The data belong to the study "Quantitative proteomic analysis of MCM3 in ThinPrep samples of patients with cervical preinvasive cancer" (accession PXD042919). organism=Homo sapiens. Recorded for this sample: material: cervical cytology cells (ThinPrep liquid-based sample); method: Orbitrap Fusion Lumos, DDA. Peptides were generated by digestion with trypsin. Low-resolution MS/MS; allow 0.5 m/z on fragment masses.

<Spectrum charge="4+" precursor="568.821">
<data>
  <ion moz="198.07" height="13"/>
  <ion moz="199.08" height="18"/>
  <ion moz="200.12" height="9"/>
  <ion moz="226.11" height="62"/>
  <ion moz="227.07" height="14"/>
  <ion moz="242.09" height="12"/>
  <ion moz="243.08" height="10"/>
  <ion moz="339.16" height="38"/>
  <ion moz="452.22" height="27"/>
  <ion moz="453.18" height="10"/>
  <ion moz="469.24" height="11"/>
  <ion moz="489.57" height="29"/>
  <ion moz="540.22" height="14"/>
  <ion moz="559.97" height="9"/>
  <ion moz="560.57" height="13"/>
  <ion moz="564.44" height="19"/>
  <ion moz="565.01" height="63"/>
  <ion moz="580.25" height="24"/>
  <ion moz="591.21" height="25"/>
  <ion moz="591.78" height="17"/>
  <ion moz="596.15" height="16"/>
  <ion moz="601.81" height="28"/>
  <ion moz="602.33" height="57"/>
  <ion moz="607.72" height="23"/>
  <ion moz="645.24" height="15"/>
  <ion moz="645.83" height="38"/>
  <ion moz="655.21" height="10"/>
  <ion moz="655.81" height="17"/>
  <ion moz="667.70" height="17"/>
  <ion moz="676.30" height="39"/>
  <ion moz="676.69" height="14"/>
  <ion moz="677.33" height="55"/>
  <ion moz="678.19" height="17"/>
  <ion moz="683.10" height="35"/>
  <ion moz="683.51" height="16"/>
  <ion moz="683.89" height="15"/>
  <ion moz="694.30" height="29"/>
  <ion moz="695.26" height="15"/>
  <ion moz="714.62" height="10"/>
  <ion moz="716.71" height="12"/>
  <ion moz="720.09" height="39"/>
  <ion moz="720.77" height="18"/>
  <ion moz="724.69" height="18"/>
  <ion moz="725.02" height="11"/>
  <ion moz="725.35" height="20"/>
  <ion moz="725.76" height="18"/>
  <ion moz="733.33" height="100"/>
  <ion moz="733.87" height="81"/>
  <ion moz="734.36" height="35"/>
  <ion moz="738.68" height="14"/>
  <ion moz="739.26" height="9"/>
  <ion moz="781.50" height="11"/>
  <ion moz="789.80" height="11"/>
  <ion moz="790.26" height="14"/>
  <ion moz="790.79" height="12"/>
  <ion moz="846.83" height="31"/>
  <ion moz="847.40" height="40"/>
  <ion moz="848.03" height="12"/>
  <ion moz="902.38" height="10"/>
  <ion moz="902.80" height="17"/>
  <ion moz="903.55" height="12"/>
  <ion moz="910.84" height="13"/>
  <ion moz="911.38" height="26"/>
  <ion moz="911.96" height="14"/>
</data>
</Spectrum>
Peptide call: PQLLQNINGIIEAFRRYAR
Match confidence: 99%
Also possible: -
Elemental formula: C102H166N32O27
Monoisotopic mass: 2271.2600 Da
Explained intensity: 33%
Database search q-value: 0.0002
Species: Homo sapiens
Precursor neutral mass: 2271.255 Da
Residues the ladder does not order: P1-Q2, N8-I10, I11-R19
Peaks accounted for: y12++ = 733.33 | b2+ = 226.11 | y14++ = 847.40 | y11++ or b6-H2O+ = 676.30 | b3+ = 339.16 | y17+++ = 683.10 | b6+ = 694.30 | b4+ = 452.22 | y9++ = 591.21 | b5+ = 580.25 | precursor-H2O++++ = 564.44 | b6+ M+1 = 695.26 | y15++ = 910.84 | a2+ = 198.07 | y13++ = 789.80 | b4+ M+1 = 453.18